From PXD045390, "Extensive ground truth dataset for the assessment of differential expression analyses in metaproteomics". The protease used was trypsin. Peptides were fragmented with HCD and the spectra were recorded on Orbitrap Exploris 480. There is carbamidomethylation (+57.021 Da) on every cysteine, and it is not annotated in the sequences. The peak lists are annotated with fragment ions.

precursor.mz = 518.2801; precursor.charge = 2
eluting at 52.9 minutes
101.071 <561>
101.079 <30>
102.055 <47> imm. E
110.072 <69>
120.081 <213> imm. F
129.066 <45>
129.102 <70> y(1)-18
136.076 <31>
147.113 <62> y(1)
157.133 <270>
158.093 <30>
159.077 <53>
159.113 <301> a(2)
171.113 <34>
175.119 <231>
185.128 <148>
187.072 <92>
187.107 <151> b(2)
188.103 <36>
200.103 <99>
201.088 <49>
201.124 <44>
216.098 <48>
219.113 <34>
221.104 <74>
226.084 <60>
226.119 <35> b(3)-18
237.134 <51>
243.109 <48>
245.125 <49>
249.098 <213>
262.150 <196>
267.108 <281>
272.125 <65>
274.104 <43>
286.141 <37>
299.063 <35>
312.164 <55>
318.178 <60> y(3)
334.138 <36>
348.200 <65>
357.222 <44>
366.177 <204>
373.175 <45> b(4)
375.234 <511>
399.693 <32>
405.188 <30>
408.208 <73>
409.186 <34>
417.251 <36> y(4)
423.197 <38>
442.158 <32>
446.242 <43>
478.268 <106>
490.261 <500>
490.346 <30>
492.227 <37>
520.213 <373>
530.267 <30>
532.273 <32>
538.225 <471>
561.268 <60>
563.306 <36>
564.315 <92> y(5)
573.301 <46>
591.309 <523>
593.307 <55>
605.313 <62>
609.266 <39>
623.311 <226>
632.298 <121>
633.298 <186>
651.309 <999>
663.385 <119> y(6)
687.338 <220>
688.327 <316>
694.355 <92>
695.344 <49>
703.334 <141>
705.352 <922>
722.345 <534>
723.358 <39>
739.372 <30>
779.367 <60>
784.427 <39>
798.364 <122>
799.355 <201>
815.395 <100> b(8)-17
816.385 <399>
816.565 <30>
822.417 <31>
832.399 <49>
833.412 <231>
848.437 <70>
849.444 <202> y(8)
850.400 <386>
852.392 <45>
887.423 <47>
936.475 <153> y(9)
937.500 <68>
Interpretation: VSGEVFVNGK [0.90]
PTMs: none | Elemental formula: C46H74N12O15 | Error: +5.8 ppm | Intensity explained: 12% | Observed mass: 1034.546 Da | Residues the ladder does not order: G3-E4, N8-G9
Further peaks fit a co-eluting peptide: EHVGDLAQNTDLSR, 3+, precursor 518.92. Ions: 175.12 y(1) | 262.15 y(2) | 267.11 b(2) | 366.18 b(3) | 375.23 y(3) | 423.20 b(4) | 490.26 y(4) | 538.23 b(5) | 591.31 y(5) | 651.31 b(6) | 705.35 y(6) | 722.35 b(7) | 833.41 y(7)